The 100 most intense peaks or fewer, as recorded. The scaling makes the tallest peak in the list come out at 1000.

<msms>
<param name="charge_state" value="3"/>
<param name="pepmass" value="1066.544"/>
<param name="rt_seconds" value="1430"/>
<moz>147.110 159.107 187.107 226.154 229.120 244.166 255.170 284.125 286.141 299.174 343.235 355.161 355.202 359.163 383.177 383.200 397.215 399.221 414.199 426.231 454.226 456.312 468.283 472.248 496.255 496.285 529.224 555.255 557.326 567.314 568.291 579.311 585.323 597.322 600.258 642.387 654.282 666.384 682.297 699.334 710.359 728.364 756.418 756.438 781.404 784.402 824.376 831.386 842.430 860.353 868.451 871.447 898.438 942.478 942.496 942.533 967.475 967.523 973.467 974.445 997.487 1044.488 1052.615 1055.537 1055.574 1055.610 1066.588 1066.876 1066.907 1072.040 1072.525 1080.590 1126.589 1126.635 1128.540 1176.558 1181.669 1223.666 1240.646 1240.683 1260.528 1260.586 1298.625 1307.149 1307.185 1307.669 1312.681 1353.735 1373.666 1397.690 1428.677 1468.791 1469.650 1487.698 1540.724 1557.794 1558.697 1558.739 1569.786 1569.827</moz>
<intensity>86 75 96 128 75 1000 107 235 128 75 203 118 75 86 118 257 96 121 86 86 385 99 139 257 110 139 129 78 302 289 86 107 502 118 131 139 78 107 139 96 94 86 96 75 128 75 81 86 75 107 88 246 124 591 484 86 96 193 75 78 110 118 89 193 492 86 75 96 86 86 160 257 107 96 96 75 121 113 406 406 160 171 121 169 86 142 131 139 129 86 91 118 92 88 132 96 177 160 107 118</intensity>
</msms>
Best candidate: SVIDGLPADVITMNMATDINALADNGELVPK
Probability correct: 99%
Chemical formula: C137H229N35O48S2; Calculated mass: 3196.5996 Da; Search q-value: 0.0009; Protein: Sulfate transport system substrate-binding protein (SAMN05444505_110132, A0AB37ZSI2); Protein's organism: Pseudomonas syringae; Residues whose order the peaks leave open: S1-V2, I3-G5, P7-D9, T12-M13, N14-M15, G26-E27
Peak identities:
- y1 +K, 147.11
- y2 +P, 244.17
- y3 +V, 343.24
- y4 +L, 456.31
- y6 +GE, 642.39
- y7 +N, 756.42
- y8 +D, 871.45
- y9 +A, 942.50
- y10 +L, 1055.57
- y11 +A, 1126.59
- y12 +N, 1240.65
- y13 +I, 1353.74
- y14 +D, 1468.79
- y15 +T, 1569.83
- y25++, 1307.15
- b2 +SV, 187.11
- b5 +IDG, 472.25
- b6 +L, 585.32
- b9 +PAD, 868.45
- b10 +V, 967.52
- b11 +I, 1080.59
- b13 +TM, 1312.68
- b15 +NM, 1557.79
- y2-H2O, 226.15
- y25-NH3++, 1298.63
- b4-H2O, 397.22
- b5-H2O, 454.23
- b6-H2O, 567.31
- b15-NH3, 1540.72
- a6, 557.33
- int. ID, 229.12
- int. PAD, 284.13
- int. IDG, 286.14
- int. IDGL, 399.22
- int. DINA, 414.20
- int. PADVIT, 597.32

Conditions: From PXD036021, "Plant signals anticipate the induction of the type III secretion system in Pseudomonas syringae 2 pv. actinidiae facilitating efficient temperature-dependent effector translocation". organism=Pseudomonas syringae. Protein digestion was performed with trypsin. The mass spectrometer was TripleTOF 5600.